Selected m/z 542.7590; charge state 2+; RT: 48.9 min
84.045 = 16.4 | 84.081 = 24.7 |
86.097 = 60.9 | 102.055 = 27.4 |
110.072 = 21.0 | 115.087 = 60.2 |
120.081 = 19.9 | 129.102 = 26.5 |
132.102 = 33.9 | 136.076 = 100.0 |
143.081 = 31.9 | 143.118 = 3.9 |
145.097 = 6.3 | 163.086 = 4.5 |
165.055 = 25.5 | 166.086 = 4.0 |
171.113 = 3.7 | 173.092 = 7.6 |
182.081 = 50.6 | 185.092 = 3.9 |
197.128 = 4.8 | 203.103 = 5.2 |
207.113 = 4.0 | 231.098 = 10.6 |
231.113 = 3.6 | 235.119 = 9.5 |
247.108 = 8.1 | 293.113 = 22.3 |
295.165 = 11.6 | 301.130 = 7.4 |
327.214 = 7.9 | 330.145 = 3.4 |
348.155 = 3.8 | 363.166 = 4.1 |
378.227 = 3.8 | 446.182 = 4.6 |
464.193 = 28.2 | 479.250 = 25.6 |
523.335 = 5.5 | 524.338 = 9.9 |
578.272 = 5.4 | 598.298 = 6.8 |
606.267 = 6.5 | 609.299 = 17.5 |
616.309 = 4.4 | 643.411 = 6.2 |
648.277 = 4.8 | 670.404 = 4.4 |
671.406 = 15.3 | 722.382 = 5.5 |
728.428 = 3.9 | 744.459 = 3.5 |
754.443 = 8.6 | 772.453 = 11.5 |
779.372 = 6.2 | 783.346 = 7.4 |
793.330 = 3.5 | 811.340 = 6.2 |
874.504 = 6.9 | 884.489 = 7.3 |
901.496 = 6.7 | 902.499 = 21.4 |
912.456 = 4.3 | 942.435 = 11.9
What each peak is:
- y1, 132.102
- y2, 295.165
- y4, 479.250
- y5, 616.309
- y6, 779.372
- y7, 942.435
- b2, 143.081
- b5, 606.267
- y5-H2O, 598.298
- a2, 115.087
- a5, 578.272
- PS internal, 185.092
- HP internal, 235.119
- YH internal, 301.130
- PSY-H2O internal, 330.145
- PSY internal, 348.155
- YYH internal, 464.193
- immonium L/I, 86.097
- immonium H, 110.072
- immonium Y, 136.076
Proposed peptide: AAYYHPSYL
How sure: 99%
Mods: none
Theoretical neutral mass: 1083.5025 Da
Error: +0.8 ppm
Source protein: Genetic suppressor element 1 (GSE1, Q14687)
Protein positions: 247-255
Neutral mass: 1083.503 Da
Order not fixed by the main ion series: P6-S7

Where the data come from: Organisms in this study: Homo sapiens and Human immunodeficiency virus 1. Recorded for this sample: strain: CD4.221-C*12:02; material: B lymphoblastoid cells; treatment: HIV-1 NL4-3 PolV472A infection; genotype: virus Pol V472A mutant; time: 3 days post infection; extract: HLA class I peptides (W6/32 immunoprecipitation); fraction: even fraction pool. The experiment did not involve protease digestion of the sample. The data come from Q Exactive HF.